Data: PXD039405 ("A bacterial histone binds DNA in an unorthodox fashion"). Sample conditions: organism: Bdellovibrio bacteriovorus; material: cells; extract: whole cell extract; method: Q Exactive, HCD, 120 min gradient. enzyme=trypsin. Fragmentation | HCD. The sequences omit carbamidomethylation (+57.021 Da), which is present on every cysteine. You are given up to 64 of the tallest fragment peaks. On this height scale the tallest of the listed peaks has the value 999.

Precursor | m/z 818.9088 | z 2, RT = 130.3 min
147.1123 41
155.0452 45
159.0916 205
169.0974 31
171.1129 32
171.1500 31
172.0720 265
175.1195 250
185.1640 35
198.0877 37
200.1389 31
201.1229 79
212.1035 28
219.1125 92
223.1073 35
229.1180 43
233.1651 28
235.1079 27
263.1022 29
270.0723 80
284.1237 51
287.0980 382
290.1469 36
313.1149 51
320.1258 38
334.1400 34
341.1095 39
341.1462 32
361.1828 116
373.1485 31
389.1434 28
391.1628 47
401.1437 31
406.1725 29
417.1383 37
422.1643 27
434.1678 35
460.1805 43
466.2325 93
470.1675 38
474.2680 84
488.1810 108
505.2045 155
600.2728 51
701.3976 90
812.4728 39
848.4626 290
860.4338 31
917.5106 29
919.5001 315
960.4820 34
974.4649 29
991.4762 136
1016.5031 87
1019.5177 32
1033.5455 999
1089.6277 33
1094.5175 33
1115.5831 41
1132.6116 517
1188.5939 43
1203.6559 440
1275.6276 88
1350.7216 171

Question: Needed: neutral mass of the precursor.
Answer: Mass (neutral) 1635.803 Da, computed as (m/z − 1.00728) × 2.

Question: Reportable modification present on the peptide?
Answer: No, there is none to report.

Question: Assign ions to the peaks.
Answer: 175.12 -> y1 | 290.15 -> y2 | 361.18 -> y3 | 474.27 -> y4 | 701.40 -> y6 | 848.46 -> y7 | 919.50 -> y8 | 1033.55 -> y9 | 1132.61 -> y10 | 1203.66 -> y11 | 1350.72 -> y12 | 172.07 -> b2 | 287.10 -> b3 | 434.17 -> b4 | 505.20 -> b5 | 1115.58 -> y10-NH3 | 155.05 -> b2-NH3 | 270.07 -> b3-NH3 | 417.14 -> b4-NH3 | 488.18 -> b5-NH3 | 406.17 -> a4 | 171.11 -> AV internal | 219.11 -> FA internal | 235.11 -> DF-CO internal | 263.10 -> DF internal | 320.13 -> GDF internal | 334.14 -> DFA internal | 391.16 -> GDFA internal

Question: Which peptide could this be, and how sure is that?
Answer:
1. NGDFAVNAFNLIADR (99%)